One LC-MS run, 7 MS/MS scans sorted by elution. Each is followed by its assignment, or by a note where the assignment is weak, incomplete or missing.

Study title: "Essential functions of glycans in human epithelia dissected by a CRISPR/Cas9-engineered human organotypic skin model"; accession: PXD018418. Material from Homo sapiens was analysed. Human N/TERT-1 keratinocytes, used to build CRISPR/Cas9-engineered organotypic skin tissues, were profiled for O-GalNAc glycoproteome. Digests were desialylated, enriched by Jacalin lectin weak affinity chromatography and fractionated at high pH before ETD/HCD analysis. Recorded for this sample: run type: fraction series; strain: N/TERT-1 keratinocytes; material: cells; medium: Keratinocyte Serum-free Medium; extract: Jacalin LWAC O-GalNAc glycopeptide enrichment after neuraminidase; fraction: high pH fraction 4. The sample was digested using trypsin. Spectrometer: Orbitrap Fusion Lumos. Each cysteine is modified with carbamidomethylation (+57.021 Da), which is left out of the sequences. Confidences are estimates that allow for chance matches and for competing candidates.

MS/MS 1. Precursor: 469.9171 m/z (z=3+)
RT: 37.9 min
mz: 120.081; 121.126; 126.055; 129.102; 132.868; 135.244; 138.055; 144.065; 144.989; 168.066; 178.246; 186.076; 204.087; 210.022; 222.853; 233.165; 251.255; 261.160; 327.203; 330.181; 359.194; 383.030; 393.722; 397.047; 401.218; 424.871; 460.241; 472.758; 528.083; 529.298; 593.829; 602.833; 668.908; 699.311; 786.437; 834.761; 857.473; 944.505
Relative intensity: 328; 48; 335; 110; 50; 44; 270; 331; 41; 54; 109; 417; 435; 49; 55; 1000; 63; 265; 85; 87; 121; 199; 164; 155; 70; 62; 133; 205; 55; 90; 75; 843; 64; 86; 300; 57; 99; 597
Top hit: FISAPTKTPDK + O-linked sugar of composition HexNAc1 (+203.079 Da) (site open) 90%
Assigned peaks: {"120.081": "immonium F", "129.102": "y1-H2O", "138.055": "HexNAc fragment", "144.065": "HexNAc fragment", "168.066": "HexNAc-2H2O", "186.076": "HexNAc-H2O", "204.087": "HexNAc", "233.165": "a2", "261.160": "b2", "327.203": "internal PTK", "330.181": "b3-H2O", "359.194": "y3", "393.722": "y7++", "401.218": "b4-H2O", "460.241": "y4", "472.758": "y9++", "529.298": "y10++", "602.833": "Y0++", "786.437": "y7", "857.473": "y8", "944.505": "y9"}

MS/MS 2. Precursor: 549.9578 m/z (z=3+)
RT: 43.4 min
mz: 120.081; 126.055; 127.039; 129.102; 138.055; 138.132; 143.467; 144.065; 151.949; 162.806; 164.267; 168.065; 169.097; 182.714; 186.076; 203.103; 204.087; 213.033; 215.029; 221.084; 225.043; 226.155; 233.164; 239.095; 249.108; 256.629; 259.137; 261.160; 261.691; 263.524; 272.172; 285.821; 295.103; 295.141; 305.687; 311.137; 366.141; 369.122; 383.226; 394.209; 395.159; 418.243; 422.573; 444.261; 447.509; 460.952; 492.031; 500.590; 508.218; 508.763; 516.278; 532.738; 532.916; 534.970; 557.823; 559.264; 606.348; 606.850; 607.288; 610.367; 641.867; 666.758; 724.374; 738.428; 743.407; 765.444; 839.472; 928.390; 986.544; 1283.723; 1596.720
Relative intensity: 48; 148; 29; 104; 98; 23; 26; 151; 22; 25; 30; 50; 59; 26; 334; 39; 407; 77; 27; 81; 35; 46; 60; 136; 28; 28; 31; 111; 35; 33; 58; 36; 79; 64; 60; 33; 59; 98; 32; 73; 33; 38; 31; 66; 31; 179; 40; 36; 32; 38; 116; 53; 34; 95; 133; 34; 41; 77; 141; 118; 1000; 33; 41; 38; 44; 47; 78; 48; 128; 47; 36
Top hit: APKFT[Glycan:O-HexNAc1Hex1]QPLQPR 90%
Monoisotopic mass: 1646.8516 Da | Mass error: +0.0 ppm
Assigned peaks: {"120.081": "immonium F", "138.055": "HexNAc fragment", "144.065": "HexNAc fragment", "168.065": "HexNAc-2H2O", "169.097": "b2", "186.076": "HexNAc-H2O", "204.087": "HexNAc", "226.155": "internal PK", "272.172": "y2", "305.687": "y5++", "366.141": "HexHexNAc", "444.261": "b4", "557.823": "y9++", "606.348": "y10++", "610.367": "y5", "641.867": "Y0++", "738.428": "y6", "743.407": "Y1++", "839.472": "y7", "986.544": "y8"}

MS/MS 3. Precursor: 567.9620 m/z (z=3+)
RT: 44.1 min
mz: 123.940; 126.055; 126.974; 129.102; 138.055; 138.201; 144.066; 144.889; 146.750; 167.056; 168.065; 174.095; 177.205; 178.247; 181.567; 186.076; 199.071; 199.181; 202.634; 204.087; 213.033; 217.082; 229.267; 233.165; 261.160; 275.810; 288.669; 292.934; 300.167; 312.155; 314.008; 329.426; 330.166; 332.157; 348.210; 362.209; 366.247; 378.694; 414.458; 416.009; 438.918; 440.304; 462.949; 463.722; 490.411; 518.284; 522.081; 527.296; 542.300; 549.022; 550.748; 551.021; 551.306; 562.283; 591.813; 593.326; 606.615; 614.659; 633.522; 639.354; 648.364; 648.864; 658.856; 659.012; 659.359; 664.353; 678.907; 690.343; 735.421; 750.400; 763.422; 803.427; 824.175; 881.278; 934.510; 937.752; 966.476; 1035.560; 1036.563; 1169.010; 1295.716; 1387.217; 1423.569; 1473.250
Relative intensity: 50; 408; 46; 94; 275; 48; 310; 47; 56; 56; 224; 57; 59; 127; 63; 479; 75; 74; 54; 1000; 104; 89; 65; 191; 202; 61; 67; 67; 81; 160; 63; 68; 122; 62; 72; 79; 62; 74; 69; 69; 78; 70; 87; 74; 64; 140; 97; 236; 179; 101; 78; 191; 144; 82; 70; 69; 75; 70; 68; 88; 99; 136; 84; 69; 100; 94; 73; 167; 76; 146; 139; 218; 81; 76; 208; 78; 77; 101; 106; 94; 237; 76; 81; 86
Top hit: IFTPAAPVHTNK and O-linked sugar of composition HexNAc2 (+406.159 Da), position not fixed by the fragments 90%
Assigned peaks: {"129.102": "y1-H2O", "138.055": "HexNAc fragment", "144.066": "HexNAc fragment", "168.065": "HexNAc-2H2O", "186.076": "HexNAc-H2O", "204.087": "HexNAc", "233.165": "a2", "261.160": "b2", "362.209": "b3", "518.284": "b10++", "591.813": "y11++", "648.364": "Y0++", "648.864": "Y0++ M+1", "934.510": "b9", "1035.560": "b10", "1036.563": "b10 M+1", "1295.716": "Y0"}

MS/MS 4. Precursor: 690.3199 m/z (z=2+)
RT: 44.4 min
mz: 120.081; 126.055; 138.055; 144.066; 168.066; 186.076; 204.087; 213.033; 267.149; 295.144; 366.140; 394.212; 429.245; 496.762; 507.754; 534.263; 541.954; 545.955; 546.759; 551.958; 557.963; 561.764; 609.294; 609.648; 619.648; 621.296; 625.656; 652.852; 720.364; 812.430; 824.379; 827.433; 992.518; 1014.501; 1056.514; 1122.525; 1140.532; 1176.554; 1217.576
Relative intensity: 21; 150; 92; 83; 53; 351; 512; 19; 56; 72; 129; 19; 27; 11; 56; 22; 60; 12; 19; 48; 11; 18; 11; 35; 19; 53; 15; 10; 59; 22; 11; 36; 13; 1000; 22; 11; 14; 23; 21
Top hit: not identified

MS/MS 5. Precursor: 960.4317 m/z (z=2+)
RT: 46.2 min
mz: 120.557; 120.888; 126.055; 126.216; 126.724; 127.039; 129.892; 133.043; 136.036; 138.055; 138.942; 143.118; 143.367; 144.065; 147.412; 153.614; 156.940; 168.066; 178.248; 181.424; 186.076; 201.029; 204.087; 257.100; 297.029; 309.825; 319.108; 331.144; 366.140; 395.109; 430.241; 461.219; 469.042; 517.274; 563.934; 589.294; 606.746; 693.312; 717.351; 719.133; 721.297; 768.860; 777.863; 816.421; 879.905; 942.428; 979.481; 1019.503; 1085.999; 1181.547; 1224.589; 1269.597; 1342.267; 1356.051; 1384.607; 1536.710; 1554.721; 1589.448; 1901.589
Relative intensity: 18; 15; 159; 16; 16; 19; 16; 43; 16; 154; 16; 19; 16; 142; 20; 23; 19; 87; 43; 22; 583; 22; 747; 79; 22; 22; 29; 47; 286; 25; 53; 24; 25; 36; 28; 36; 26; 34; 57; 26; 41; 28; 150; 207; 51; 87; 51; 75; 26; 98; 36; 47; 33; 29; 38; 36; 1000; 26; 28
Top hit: GICGTSYPTTSPGTR and O-linked sugar of composition HexNAc1Hex1 (+365.132 Da), position not fixed by the fragments 90%
Assigned peaks: {"133.043": "immonium C(cam)", "138.055": "HexNAc fragment", "143.118": "a2", "144.065": "HexNAc fragment", "168.066": "HexNAc-2H2O", "186.076": "HexNAc-H2O", "204.087": "HexNAc", "319.108": "internal CGT", "331.144": "b3", "366.140": "HexHexNAc", "430.241": "y4", "517.274": "y5", "721.297": "b7-H2O", "777.863": "Y0++", "816.421": "y8", "979.481": "y9", "1224.589": "y12", "1384.607": "y13", "1554.721": "Y0"}

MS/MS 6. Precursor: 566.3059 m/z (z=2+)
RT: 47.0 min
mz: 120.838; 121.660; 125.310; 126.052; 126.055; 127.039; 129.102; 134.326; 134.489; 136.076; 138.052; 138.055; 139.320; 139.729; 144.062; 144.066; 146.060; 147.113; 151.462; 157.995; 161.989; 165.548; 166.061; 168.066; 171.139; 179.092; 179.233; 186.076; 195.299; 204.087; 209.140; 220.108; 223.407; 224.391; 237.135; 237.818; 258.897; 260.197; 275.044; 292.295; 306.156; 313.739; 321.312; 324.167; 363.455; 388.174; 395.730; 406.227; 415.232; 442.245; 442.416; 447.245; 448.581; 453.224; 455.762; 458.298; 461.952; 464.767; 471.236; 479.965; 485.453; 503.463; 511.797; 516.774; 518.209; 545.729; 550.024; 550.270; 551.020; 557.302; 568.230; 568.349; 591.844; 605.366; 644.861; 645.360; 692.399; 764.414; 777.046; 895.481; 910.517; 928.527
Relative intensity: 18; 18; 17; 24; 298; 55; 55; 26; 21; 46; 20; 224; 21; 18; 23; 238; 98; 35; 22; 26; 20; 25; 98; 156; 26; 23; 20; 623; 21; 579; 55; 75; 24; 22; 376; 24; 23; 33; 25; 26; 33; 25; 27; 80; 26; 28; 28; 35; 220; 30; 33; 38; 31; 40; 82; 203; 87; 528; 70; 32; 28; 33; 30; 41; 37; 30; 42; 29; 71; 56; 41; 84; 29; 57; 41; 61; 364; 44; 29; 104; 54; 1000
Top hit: VHSFPTLK and O-linked sugar of composition HexNAc1 (+203.079 Da), position not fixed by the fragments 90%
Assigned peaks: {"129.102": "y1-H2O", "138.055": "HexNAc fragment", "144.066": "HexNAc fragment", "147.113": "y1", "168.066": "HexNAc-2H2O", "186.076": "HexNAc-H2O", "204.087": "HexNAc", "209.140": "a2", "237.135": "b2", "260.197": "y2", "306.156": "b3-H2O", "324.167": "b3", "406.227": "y7-H2O++", "415.232": "y7++", "453.224": "b4-H2O", "458.298": "y4", "464.767": "Y0++", "471.236": "b4", "605.366": "y5", "692.399": "y6", "764.414": "b7-H2O", "928.527": "Y0"}

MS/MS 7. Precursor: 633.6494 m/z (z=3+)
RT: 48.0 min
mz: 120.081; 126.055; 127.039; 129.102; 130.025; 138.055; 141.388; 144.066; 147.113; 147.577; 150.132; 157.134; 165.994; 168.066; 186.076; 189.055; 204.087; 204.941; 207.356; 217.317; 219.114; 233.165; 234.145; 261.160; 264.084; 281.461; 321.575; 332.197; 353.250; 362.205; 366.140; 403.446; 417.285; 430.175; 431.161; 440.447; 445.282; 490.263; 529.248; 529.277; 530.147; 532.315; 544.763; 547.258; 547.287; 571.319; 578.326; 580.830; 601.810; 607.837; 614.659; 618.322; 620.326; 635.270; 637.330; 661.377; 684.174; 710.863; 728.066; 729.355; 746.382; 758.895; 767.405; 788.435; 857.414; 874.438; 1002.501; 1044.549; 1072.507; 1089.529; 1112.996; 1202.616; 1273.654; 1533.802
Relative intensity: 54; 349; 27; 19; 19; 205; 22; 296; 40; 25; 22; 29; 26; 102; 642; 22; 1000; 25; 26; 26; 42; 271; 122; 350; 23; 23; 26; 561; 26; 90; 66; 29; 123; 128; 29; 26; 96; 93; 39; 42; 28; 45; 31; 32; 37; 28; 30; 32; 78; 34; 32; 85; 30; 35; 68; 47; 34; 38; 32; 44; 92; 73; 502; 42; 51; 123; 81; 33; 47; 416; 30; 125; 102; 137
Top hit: IFAISQQQQQQSK with O-linked sugar of composition HexNAc1Hex1 (+365.132 Da) (unlocalised) 90%
Assigned peaks: {"120.081": "immonium F", "129.102": "y1-H2O", "138.055": "HexNAc fragment", "144.066": "HexNAc fragment", "147.113": "y1", "168.066": "HexNAc-2H2O", "186.076": "HexNAc-H2O", "204.087": "HexNAc", "219.114": "internal FA", "233.165": "a2", "234.145": "y2", "261.160": "b2", "332.197": "b3", "362.205": "y3", "366.140": "HexHexNAc", "417.285": "a4", "445.282": "b4", "490.263": "y4", "532.315": "b5", "601.810": "y10++", "618.322": "y5", "637.330": "y11++", "710.863": "y12++", "729.355": "y6-NH3", "746.382": "y6", "767.405": "Y0++", "788.435": "b7", "857.414": "y7-NH3", "874.438": "y7", "1002.501": "y8", "1044.549": "b9", "1072.507": "y9-NH3", "1089.529": "y9", "1202.616": "y10", "1273.654": "y11", "1533.802": "Y0"}